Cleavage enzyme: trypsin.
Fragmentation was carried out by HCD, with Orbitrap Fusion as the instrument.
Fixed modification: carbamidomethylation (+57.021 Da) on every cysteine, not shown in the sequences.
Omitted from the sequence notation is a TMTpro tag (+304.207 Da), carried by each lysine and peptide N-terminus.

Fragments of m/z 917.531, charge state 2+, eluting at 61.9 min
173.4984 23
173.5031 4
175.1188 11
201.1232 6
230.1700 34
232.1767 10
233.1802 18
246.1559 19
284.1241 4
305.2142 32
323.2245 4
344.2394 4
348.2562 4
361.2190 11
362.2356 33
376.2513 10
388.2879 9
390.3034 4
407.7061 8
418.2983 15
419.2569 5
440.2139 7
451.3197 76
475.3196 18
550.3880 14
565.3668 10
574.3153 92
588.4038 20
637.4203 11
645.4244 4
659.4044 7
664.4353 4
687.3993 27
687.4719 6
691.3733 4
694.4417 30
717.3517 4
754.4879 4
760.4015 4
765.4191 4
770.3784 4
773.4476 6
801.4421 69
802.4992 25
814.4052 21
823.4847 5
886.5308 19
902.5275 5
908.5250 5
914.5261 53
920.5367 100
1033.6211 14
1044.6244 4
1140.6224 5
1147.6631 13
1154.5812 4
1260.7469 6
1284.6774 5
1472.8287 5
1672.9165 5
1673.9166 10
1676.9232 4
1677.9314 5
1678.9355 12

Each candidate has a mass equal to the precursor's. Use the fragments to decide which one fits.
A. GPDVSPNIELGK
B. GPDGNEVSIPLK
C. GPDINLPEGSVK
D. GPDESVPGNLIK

GPDINLPEGSVK (C).

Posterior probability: 0.99
Fragment assignments:
451.32  y1+
550.39  y2+
637.42  y3+
694.44  y4+
823.48  y5+
920.54  y6+
1033.62  y7+
1147.66  y8+
1260.75  y9+
1472.83  y11+
362.24  b1+
574.32  b3+
687.40  b4+
801.44  b5+
914.53  b6+
1140.62  b8+
1284.68  b10+
902.53  y6-H2O+
659.40  a4+
773.45  a5+
886.53  a6+
908.53  precursor-H2O++
284.12  int. PEG
440.21  int. PDIN
305.21  cleaved tag